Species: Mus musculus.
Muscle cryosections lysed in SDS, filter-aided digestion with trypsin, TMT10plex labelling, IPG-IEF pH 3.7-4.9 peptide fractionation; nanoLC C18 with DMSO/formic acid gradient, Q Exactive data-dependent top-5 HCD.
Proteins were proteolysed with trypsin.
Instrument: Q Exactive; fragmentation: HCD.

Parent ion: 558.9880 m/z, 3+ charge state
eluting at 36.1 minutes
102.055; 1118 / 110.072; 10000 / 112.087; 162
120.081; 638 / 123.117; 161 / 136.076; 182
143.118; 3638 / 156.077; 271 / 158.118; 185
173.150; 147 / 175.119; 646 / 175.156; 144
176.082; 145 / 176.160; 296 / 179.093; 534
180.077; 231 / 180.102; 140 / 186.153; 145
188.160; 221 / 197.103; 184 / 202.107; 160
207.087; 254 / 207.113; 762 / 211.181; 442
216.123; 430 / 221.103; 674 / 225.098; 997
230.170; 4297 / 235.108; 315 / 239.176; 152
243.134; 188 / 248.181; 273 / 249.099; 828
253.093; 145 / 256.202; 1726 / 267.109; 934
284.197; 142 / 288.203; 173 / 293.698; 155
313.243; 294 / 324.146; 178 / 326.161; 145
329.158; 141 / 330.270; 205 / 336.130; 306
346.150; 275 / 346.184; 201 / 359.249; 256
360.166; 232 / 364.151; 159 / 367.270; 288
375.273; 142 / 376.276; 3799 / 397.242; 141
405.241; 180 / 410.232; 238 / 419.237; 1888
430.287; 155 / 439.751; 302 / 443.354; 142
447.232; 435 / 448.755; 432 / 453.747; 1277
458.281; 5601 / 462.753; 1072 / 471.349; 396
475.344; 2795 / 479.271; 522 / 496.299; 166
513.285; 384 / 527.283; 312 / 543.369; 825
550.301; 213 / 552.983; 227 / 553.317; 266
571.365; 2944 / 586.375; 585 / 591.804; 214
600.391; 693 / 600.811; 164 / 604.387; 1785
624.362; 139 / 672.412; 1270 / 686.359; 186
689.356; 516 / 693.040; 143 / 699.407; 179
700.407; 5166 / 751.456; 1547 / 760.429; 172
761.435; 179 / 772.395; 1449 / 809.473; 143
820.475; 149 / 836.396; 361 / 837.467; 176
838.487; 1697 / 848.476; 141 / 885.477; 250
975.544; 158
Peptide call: [TMT6plex]-K[Succinyl]IEHSFEVK[TMT6plex] (confidence 90%)
Chemical formula: C71[13C]8H125N15[15N]2O22
Theoretical neutral mass: 1673.9394 Da
Mass error: +1.6 ppm
Precursor neutral mass: 1673.942 Da
Annotation: 102.06 = Imm-E; 110.07 = Imm-H; 120.08 = Imm-F; 197.10 = HS-CO internal; 207.09 = HS-H2O internal; 207.11 = SF-CO internal; 225.10 = HS internal; 230.17 = cleaved tag; 235.11 = SF internal; 243.13 = IE internal; 249.10 = EH-H2O internal; 267.11 = EH internal; 359.25 = y1-NH3; 364.15 = SFE internal; 376.28 = y1; 410.23 = b4-H2O²⁺; 419.24 = b4²⁺; 430.29 = a1; 453.75 = b5-H2O²⁺; 458.28 = b1; 462.75 = b5²⁺; 475.34 = y2; 479.27 = y6-H2O²⁺; 527.28 = b6-H2O²⁺; 543.37 = a2; 552.98 = p-H2O³⁺; 553.32 = p-NH3³⁺; 571.37 = b2; 586.38 = y3-H2O; 591.80 = b7-H2O²⁺; 600.81 = b7²⁺; 604.39 = y3; 672.41 = a3; 700.41 = b3; 751.46 = y4; 809.47 = a4; 820.48 = y5-H2O; 837.47 = b4; 838.49 = y5; 975.54 = y6